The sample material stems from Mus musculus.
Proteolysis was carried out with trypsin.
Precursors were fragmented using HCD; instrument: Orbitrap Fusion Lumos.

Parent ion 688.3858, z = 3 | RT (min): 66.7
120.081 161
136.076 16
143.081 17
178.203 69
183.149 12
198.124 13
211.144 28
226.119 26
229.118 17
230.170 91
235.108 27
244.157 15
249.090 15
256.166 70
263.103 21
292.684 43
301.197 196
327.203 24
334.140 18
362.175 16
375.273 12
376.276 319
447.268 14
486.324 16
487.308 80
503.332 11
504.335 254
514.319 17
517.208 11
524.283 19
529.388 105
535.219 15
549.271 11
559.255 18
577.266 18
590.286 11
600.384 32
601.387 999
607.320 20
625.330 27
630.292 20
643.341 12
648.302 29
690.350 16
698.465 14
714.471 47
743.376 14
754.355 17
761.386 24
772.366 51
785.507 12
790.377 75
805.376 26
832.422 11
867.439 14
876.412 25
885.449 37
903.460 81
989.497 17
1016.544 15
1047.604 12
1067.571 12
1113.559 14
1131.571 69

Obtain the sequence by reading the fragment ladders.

Precursor m/z 688.3858 at 3+ works out to 2062.136 Da neutral mass.

y series, read from the C-terminus, starting from water plus a proton (19.018):
y1 376.276: +357.258 = K(+229.16)
y2 504.335: +128.059 = Q
y3 601.387: +97.052 = P
y4 714.471: +113.084 = L/I
y5 785.507: +71.036 = A
y7 1047.604: +262.097 = maybe D + F, or M + M; order not shown
What is left from the last y ion to MH+: 1015.54 = a gap, left open

Start at 1.007 (a proton) and follow the b series from the N-terminus:
b2 143.081: +142.074 = a gap consistent with A + A
b3 256.166: +113.085 = L/I
b4 327.203: +71.037 = A
b ion 643.341: +316.138 = maybe C(+57.02) + R; order not shown
b ion 790.377: +147.036 = M(+15.99)
b ion 903.460: +113.083 = L/I
b ion 1016.544: +113.084 = L/I
b ion 1131.571: +115.027 = D

b 1131.571 plus y 785.507 differs from the neutral mass plus two protons by 147.07 = F

Combined: <142.074>LA<316.138>M(ox)LLDFALPQK(tmt). These steps give only the mass of each gap. Each L may be isoleucine.

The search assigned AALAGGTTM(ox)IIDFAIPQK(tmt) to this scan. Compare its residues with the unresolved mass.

The gap of 142.074 is AA, calculated 142.074.
The gap of 316.138 is GGTT, calculated 316.138.
The whole peptide comes to 2062.134 Da, against 2062.136 measured.

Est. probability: 99%
Annotation: 601.387 (y3); 376.276 (y1); 504.335 (y2); 301.197 (y3^2); 120.081 (imm(F)); 230.170 (whole tag); 903.460 (b10); 487.308 (y2-NH3); 790.377 (b9); 256.166 (b3); 1131.571 (b12); 772.366 (b9-H2O); 714.471 (y4); 292.684 (y3-NH3^2); 885.449 (b10-H2O); 211.144 (int(IP)); 625.330 (b8-H2O); 235.108 (int(DF-CO)); 226.119 (int(PQ)); 327.203 (b4); 263.103 (int(DF)); 524.283 (b7-H2O); 334.140 (int(DFA)); 143.081 (b2); 229.118 (int(ID)); 486.324 (y2-H2O); 362.175 (int(TM(ox)I)); 1016.544 (b11); 249.090 (int(TM(ox))); 244.157 (y2-NH3^2); 1113.559 (b12-H2O); 198.124 (int(PQ-CO)); 643.341 (b8); 1067.571 (b12-CH4SO); 183.149 (int(IP-CO)); 1047.604 (y7); 785.507 (y5)